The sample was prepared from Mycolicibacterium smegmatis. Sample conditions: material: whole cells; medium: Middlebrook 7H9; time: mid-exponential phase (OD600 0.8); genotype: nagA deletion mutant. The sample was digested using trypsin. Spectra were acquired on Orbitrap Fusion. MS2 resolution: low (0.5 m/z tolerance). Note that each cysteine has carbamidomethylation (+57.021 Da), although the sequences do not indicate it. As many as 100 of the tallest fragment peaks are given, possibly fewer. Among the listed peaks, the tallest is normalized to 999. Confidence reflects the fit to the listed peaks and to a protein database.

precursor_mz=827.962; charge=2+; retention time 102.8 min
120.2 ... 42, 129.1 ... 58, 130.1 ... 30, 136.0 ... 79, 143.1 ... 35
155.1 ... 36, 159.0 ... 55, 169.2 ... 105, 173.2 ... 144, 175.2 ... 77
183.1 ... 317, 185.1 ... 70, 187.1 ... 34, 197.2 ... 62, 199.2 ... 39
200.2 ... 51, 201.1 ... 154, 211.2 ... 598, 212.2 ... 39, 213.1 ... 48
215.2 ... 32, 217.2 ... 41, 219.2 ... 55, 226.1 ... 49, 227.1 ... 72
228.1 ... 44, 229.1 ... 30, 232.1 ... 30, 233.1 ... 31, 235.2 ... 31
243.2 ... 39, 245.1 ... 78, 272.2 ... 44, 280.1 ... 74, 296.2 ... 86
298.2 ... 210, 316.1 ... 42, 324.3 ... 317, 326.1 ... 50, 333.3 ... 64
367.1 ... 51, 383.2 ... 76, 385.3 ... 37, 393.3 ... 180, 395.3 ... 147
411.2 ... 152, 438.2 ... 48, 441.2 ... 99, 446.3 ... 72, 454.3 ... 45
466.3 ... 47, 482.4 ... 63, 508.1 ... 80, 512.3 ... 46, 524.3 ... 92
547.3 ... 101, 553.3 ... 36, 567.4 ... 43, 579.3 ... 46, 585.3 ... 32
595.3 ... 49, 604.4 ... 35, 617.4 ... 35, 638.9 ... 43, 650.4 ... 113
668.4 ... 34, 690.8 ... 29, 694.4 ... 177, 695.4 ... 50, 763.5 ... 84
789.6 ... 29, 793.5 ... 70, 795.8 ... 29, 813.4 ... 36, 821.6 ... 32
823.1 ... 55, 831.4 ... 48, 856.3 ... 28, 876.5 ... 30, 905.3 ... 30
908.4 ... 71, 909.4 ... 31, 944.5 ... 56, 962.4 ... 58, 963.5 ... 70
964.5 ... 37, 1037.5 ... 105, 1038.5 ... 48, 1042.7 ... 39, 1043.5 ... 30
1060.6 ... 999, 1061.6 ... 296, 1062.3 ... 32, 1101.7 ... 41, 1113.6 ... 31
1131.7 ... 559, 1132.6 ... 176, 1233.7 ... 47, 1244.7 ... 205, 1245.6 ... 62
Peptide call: AEPLIAPSILAADFAR (confidence 99%)
Molecular formula: C76H123N19O22; Share of listed intensity explained: 48%; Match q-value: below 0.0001; Species: Mycolicibacterium smegmatis
Matched peaks:
- imm. F, 120.2
- a2+, 173.2
- y1+, 175.2
- b2-H2O+, 183.1
- b2+, 201.1
- b3-H2O+, 280.1
- b3+, 298.2
- a4+, 383.2
- y3+ or b4-H2O+, 393.3
- b4+, 411.2
- b5+, 524.3
- a6+, 567.4
- y5+, 579.3
- b6+, 595.3
- y6+, 650.4
- y7+, 763.5
- y8+, 876.5
- y9+, 963.5
- y9+ 13C, 964.5
- y10+, 1060.6
- y10+ 13C, 1061.6
- y11-H2O+, 1113.6
- y11+, 1131.7
- y11+ 13C, 1132.6
- y12+, 1244.7
- y12+ 13C, 1245.6